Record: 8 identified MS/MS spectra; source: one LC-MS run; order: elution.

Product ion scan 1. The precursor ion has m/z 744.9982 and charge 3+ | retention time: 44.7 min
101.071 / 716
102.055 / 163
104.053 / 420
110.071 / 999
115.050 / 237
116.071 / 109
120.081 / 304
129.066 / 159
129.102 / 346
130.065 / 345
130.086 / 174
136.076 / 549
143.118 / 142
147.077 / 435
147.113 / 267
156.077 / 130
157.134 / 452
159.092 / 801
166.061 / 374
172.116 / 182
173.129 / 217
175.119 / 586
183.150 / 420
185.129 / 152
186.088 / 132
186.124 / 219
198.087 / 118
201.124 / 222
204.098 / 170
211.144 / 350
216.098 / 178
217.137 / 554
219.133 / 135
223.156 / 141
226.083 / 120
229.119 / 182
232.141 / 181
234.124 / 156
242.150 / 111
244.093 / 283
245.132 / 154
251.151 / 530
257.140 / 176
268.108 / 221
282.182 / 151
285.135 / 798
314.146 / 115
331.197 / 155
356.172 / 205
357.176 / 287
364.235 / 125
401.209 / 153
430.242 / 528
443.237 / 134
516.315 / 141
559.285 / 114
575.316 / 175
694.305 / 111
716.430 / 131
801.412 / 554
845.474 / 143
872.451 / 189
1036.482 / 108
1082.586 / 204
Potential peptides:
- ALQSMWETWQEM[Oxidation]HEPGTR, probability 0.85
- ALQSM[Oxidation]WETWQEMHEPGTR, probability 0.05
The fragments leave the site open.
Precursor error: -0.0 ppm
Observed mass: 2231.973 Da
Order not shown by the fragments: A1-L2, Q3-E7, T8-H13, P15-T17
Peak identities, assuming the first: 101.071 [Q immonium]; 102.055 [E immonium]; 104.053 [M immonium]; 110.071 [H immonium]; 157.134 [a2]; 159.092 [W immonium]; 175.119 [y1]; 185.129 [b2]; 430.242 [y4]; 559.285 [y5]; 694.305 [y11 2+]; 1036.482 [y9-CH4SO]

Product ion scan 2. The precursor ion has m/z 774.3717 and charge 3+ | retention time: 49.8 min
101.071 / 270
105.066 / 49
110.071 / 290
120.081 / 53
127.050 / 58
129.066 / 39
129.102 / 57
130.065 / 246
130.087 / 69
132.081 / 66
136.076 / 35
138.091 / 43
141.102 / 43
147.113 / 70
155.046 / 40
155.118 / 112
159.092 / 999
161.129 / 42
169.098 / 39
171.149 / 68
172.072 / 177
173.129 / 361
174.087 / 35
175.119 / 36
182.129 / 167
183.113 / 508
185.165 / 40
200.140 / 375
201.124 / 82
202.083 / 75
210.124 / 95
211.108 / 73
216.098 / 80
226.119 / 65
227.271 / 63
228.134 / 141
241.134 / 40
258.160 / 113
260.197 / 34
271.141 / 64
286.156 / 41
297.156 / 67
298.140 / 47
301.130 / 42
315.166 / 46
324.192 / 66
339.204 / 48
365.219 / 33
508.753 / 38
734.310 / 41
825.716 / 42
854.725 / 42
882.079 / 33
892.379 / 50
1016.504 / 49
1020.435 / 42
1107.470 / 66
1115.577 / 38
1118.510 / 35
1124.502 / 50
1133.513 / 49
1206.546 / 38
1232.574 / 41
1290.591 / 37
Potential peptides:
- MEQFRPNLVVSGASAWEEDR, probability 0.90
Precursor error: +1.1 ppm
Observed mass: 2320.093 Da
Order not shown by the fragments: M1-L8, G12-A13, S14-A15, W16-D19
Peak identities: 101.071 [Q immonium]; 120.081 [F immonium]; 159.092 [W immonium]; 175.119 [y1]; 216.098 [int. SGA]; 315.166 [int. VSGA]; 508.753 [b8 2+]; 734.310 [y5]; 892.379 [y7]; 1016.504 [b8]; 1020.435 [y9]; 1107.470 [y10]; 1115.577 [b9]; 1206.546 [y11]

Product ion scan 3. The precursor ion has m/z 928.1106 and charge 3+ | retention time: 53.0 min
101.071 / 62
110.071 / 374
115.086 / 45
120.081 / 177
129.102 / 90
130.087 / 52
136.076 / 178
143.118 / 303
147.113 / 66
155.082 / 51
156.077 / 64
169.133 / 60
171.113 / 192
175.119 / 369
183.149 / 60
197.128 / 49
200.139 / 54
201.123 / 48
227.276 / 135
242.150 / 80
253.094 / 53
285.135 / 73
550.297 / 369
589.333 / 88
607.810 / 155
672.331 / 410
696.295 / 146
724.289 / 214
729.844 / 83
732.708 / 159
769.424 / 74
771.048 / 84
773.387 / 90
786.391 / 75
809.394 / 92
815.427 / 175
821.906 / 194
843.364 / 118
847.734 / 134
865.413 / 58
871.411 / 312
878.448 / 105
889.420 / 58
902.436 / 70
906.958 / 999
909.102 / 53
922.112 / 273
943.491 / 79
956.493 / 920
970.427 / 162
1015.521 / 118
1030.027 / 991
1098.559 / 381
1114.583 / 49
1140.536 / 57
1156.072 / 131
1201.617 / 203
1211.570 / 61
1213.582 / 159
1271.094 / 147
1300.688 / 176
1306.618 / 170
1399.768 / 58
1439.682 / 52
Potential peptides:
- GLADDDHFVGLAIDEDRQPELTAER, probability 0.90
Precursor error: -3.8 ppm
Observed mass: 2781.310 Da
Order not shown by the fragments: P19-E20, L21-E24
Peak identities: 101.071 [Q immonium]; 110.071 [H immonium]; 120.081 [F immonium]; 143.118 [a2]; 171.113 [b2]; 175.119 [y1]; 242.150 [b3]; 253.094 [int. DH]; 285.135 [int. HF]; 550.297 [y9 2+]; 589.333 [y5]; 607.810 [y10 2+]; 672.331 [y11 2+]; 696.295 [a7]; 724.289 [b7]; 729.844 [y12 2+]; 786.391 [y13 2+]; 815.427 [y7]; 821.906 [y14 2+]; 847.734 [y22 3+]; 871.411 [y23 3+]; 878.448 [y15 2+]; 906.958 [y16 2+]; 909.102 [y24 3+]; 922.112 [precursor-H2O 3+]; 943.491 [y8]; 956.493 [y17 2+]; 970.427 [b9]; 1030.027 [y18 2+]; 1098.559 [y19 2+]; 1140.536 [b11]; 1156.072 [y20 2+]; 1211.570 [b12]; 1213.582 [y21 2+]; 1271.094 [y22 2+]; 1306.618 [y23 2+]; 1439.682 [b14]

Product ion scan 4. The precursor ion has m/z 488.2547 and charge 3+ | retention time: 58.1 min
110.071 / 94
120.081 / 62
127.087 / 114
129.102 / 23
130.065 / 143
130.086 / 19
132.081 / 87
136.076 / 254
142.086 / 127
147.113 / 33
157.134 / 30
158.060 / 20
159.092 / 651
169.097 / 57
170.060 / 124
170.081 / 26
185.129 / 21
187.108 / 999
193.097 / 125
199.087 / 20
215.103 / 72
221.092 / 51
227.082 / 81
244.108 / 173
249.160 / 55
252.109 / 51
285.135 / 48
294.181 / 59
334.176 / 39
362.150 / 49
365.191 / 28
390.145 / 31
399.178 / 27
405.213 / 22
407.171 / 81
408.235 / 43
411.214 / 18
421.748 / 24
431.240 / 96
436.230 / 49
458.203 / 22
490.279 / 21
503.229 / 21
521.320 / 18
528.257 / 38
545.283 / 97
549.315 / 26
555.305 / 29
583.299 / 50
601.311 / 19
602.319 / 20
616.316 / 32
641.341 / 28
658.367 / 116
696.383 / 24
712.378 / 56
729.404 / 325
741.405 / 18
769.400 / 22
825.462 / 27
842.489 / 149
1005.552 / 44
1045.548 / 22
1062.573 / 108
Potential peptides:
- DVWGYIALNHFK, probability 0.99
Precursor error: +1.2 ppm
Observed mass: 1461.742 Da
Order not shown by the fragments: D1-V2
Peak identities: 110.071 [H immonium]; 120.081 [F immonium]; 129.102 [y1-H2O]; 130.086 [y1-NH3]; 136.076 [Y immonium]; 147.113 [y1]; 157.134 [int. IA-CO]; 159.092 [W immonium]; 185.129 [int. IA]; 187.108 [a2]; 193.097 [int. GY-CO]; 215.103 [b2]; 221.092 [int. GY]; 244.108 [int. WG]; 252.109 [int. NH]; 285.135 [int. HF]; 294.181 [y2]; 334.176 [int. GYI]; 365.191 [int. LNH]; 399.178 [int. NHF]; 405.213 [int. GYIA]; 407.171 [int. WGY]; 421.748 [y7 2+]; 431.240 [y3]; 436.230 [int. ALNH]; 458.203 [b4]; 528.257 [y4-NH3]; 545.283 [y4]; 616.316 [y10-NH3 2+]; 641.341 [y5-NH3]; 658.367 [y5]; 712.378 [y6-NH3]; 729.404 [y6]; 825.462 [y7-NH3]; 842.489 [y7]; 1005.552 [y8]; 1045.548 [y9-NH3]; 1062.573 [y9]

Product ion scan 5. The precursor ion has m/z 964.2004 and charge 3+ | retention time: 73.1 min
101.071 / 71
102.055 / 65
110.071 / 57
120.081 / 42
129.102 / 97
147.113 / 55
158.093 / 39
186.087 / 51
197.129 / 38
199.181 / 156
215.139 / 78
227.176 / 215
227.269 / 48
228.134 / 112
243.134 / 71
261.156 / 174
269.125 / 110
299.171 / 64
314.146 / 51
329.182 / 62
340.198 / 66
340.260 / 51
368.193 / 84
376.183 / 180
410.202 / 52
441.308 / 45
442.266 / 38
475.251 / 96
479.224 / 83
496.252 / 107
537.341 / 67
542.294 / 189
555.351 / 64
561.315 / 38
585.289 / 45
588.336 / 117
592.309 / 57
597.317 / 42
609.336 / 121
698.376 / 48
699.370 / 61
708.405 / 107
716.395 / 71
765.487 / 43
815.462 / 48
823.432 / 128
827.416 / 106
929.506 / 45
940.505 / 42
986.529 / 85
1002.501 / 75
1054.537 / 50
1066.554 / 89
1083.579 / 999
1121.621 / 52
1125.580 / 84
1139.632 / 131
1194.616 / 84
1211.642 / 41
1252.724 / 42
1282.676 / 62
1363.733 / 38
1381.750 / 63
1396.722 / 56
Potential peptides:
- LLLTNPLGSTELELNAQPGNVQLVDNK, probability 0.90
Precursor error: +12.0 ppm
Observed mass: 2889.579 Da
Order not shown by the fragments: P6-L7, G8-E11
Peak identities: 101.071 [Q immonium]; 102.055 [E immonium]; 129.102 [y1-H2O]; 147.113 [y1]; 158.093 [int. NA-CO]; 186.087 [int. NA]; 197.129 [int. LT-H2O]; 199.181 [a2]; 215.139 [int. LT]; 227.176 [b2]; 228.134 [int. LN]; 243.134 [int. EL]; 261.156 [y2]; 269.125 [int. PGN]; 299.171 [int. LNA]; 314.146 [int. NAQ]; 329.182 [int. LTN]; 340.260 [b3]; 368.193 [int. PGNV]; 376.183 [y3]; 441.308 [b4]; 442.266 [int. LLTN]; 475.251 [y4]; 496.252 [int. PGNVQ]; 537.341 [b5-H2O]; 542.294 [y10 2+]; 555.351 [b5]; 585.289 [int. PLGSTE]; 588.336 [y5]; 597.317 [y11-H2O 2+]; 609.336 [int. PGNVQL]; 699.370 [y6-NH3]; 716.395 [y6]; 765.487 [b7]; 815.462 [y7]; 929.506 [y8]; 986.529 [y9]; 1054.537 [y20-H2O 2+]; 1066.554 [y10-NH3]; 1083.579 [y10]; 1121.621 [b11-H2O]; 1139.632 [b11]; 1194.616 [y11-NH3]; 1211.642 [y11]; 1252.724 [b12]; 1282.676 [y12]; 1381.750 [b13]; 1396.722 [y13]

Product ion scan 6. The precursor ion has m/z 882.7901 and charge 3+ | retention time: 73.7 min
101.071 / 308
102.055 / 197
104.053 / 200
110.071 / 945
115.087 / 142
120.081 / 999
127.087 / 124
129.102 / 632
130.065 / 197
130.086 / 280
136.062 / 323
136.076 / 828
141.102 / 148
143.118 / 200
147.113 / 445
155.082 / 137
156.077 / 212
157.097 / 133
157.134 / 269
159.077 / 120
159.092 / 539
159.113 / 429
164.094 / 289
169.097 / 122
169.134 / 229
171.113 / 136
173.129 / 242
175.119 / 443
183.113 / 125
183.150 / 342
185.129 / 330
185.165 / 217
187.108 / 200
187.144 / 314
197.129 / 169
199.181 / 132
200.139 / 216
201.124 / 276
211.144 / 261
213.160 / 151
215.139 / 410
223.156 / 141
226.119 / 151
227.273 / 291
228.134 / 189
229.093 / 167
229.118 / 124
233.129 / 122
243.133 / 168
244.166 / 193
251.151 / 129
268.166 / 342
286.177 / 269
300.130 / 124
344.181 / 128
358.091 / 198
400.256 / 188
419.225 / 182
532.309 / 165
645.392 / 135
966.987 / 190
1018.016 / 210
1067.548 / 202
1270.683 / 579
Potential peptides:
- LATLEWGSAFNWPEHYVIINGTK, probability 0.90
Precursor error: +7.8 ppm
Observed mass: 2645.348 Da
Order not shown by the fragments: L1-A2, L4-W6, G7-W12, P13-V17, N20-T22
Peak identities: 102.055 [E immonium]; 110.071 [H immonium]; 120.081 [F immonium]; 129.102 [y1-H2O]; 130.086 [y1-NH3]; 136.076 [Y immonium]; 147.113 [y1]; 157.134 [a2]; 159.092 [W immonium]; 185.129 [b2]; 268.166 [b3-H2O]; 286.177 [b3]; 344.181 [int. TLE]; 419.225 [y4]; 532.309 [y5]; 645.392 [y6]; 966.987 [y17 2+]; 1270.683 [y11]

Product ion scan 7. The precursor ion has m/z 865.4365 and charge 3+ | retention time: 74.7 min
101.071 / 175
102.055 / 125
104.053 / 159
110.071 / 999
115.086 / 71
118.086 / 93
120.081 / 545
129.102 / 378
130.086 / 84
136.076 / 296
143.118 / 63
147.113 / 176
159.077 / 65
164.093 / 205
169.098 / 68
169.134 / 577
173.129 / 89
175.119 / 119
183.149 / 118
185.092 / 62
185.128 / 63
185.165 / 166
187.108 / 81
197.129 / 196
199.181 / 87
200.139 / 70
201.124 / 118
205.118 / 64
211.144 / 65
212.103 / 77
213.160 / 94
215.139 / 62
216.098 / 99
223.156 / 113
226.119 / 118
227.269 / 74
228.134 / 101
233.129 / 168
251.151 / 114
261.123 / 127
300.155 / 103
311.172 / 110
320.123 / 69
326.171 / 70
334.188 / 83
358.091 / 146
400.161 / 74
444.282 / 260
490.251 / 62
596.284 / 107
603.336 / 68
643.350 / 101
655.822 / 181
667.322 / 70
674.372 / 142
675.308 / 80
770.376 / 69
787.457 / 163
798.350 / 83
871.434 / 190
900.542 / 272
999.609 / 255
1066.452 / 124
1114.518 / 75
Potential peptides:
- DKPSYGMATDMQGNVVLLALDEVK, probability 0.90
Precursor error: +4.2 ppm
Observed mass: 2593.288 Da
Order not shown by the fragments: D1-D10, M11-V15, D21-V23
Peak identities: 101.071 [Q immonium]; 102.055 [E immonium]; 104.053 [M immonium]; 129.102 [y1-H2O]; 130.086 [y1-NH3]; 136.076 [Y immonium]; 147.113 [y1]; 226.119 [b2-H2O]; 300.155 [int. ALD]; 490.251 [y4]; 603.336 [y5]; 674.372 [y6]; 787.457 [y7]; 798.350 [b15 2+]; 900.542 [y8]; 999.609 [y9]; 1066.452 [b10]

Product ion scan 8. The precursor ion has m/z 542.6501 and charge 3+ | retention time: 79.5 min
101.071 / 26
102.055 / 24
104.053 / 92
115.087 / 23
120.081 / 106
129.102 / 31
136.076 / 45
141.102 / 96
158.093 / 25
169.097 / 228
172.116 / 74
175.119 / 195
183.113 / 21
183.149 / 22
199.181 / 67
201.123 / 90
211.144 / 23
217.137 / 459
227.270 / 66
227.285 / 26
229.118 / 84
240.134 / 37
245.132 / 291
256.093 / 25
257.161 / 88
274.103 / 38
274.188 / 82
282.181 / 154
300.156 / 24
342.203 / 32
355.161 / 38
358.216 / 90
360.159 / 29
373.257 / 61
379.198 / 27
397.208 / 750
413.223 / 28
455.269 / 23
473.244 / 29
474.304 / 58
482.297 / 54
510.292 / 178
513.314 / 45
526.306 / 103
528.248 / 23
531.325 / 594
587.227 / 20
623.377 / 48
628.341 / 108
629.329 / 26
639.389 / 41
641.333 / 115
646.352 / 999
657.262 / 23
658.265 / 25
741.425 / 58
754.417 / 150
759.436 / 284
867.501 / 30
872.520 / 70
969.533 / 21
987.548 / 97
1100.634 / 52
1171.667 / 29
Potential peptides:
- MIIPALDLIDGTVVR, probability 0.99
Precursor error: +3.8 ppm
Observed mass: 1624.928 Da
Order not shown by the fragments: M1-I2
Peak identities: 104.053 [M immonium]; 141.102 [int. PA-CO]; 158.093 [y1-NH3]; 169.097 [int. PA]; 175.119 [y1]; 183.113 [int. TV-H2O]; 183.149 [int. IP-CO]; 201.123 [int. TV]; 211.144 [int. IP]; 217.137 [a2]; 229.118 [int. LD]; 245.132 [b2]; 256.093 [int. DGT-H2O]; 257.161 [y2-NH3]; 274.103 [int. DGT]; 274.188 [y2]; 282.181 [int. IPA]; 300.156 [int. ALD]; 342.203 [int. LDL]; 358.216 [b3]; 373.257 [y3]; 397.208 [int. PALD]; 455.269 [b4]; 474.304 [y4]; 510.292 [int. PALDL]; 513.314 [y5-H2O]; 526.306 [b5]; 531.325 [y5]; 623.377 [int. PALDLI]; 628.341 [y6-H2O]; 629.329 [y6-NH3]; 639.389 [b6]; 646.352 [y6]; 741.425 [y7-H2O]; 754.417 [b7]; 759.436 [y7]; 867.501 [b8]; 872.520 [y8]; 969.533 [y9-H2O]; 987.548 [y9]; 1100.634 [y10]; 1171.667 [y11]

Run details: Peptides were generated by digestion with trypsin. Note that fragmentation was by HCD.